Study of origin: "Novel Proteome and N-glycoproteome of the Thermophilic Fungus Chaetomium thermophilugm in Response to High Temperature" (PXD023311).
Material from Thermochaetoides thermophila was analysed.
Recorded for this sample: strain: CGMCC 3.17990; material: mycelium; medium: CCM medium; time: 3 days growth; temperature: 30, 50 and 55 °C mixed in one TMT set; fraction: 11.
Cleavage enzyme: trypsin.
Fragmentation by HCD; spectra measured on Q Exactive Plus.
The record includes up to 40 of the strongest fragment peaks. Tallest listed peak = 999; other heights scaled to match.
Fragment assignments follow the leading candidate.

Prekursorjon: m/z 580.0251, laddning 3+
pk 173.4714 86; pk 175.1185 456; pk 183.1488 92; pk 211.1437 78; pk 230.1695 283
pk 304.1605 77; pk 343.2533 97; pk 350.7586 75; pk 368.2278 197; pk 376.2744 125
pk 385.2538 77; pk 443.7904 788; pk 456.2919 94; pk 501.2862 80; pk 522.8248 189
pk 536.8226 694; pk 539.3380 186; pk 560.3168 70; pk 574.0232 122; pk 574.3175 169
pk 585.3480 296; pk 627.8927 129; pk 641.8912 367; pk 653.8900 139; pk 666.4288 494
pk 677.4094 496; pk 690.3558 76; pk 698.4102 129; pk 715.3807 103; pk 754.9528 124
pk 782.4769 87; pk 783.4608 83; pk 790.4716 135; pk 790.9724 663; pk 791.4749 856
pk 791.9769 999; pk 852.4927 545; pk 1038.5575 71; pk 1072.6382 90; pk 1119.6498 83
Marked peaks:
175.1185  y1
385.2538  y3
456.2919  y4
666.4288  y6
852.4927  y8
1038.5575  y10
698.4102  y11^2
343.2533  b1
350.7586  b2^2
443.7904  b4^2
1072.6382  b6
536.8226  b6^2
585.3480  b7^2
641.8912  b8^2
677.4094  b9^2
782.4769  b11^2
368.2278  y3-17
574.0232  precursor-18^3
183.1488  int(PI-28)
211.1437  int(PI)
230.1695  intact tag
Best match: (+229.16)-LK(+229.16)ADGEPIAPLR
Certainty: 99%
Alternative assignments: none close
Mods: a TMT 6/10/11-plex tag on the N-terminus and a TMT 6/10/11-plex tag on K2; Elemental formula: C73[13C]8H138N18[15N]2O21; Calculated monoisotopic mass: 1737.0554 Da; Mass error: -1.1 ppm; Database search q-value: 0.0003; Protein: RNB domain-containing protein (CTHT_0027950, G0S7F4); Taxon: Chaetomium thermophilum; Observed mass: 1737.053 Da; Residues the ladder does not order: A3-D4, G5-E6, P10-L11